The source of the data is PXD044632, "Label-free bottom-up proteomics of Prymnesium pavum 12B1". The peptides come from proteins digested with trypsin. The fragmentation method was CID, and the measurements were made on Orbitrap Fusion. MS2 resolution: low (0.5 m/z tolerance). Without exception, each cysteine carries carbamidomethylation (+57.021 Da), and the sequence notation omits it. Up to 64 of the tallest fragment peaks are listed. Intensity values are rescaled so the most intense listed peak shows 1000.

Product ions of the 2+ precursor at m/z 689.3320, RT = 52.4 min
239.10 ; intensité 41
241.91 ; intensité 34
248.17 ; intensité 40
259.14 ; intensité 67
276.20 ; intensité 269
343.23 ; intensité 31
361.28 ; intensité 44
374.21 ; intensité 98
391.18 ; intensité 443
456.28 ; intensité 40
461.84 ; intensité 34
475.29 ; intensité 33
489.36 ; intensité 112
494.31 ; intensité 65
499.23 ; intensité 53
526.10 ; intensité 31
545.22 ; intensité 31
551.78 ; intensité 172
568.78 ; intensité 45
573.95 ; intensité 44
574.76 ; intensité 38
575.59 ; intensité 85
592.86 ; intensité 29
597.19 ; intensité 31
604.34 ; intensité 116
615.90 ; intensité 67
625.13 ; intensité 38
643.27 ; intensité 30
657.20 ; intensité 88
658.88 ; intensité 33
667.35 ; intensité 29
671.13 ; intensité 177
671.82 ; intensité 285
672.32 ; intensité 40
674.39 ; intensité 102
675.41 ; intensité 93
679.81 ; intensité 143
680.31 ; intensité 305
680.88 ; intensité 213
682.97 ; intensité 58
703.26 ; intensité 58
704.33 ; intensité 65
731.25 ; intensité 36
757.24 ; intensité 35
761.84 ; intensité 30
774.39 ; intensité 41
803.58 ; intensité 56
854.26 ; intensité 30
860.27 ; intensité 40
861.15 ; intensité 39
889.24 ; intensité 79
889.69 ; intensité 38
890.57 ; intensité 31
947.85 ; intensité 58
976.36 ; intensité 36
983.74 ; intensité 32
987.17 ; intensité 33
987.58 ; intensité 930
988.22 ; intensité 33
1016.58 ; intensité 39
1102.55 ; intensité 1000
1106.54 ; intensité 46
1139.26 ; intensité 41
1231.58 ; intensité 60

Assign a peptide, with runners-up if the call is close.
1. FQDPSQADQLTK	secure, 99%

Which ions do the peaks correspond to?
mz,ion
361.28,y3
489.36,y4
604.34,y5
675.41,y6
803.58,y7
987.58,y9
494.31,y9^2+
1102.55,y10
551.78,y10^2+
615.90,y11^2+
276.20,b2
391.18,b3
703.26,b6
774.39,b7
889.24,b8
1231.58,b11
343.23,y3-H2O
259.14,b2-NH3
374.21,b3-NH3
757.24,b7-NH3
680.31,precursor-H2O^2+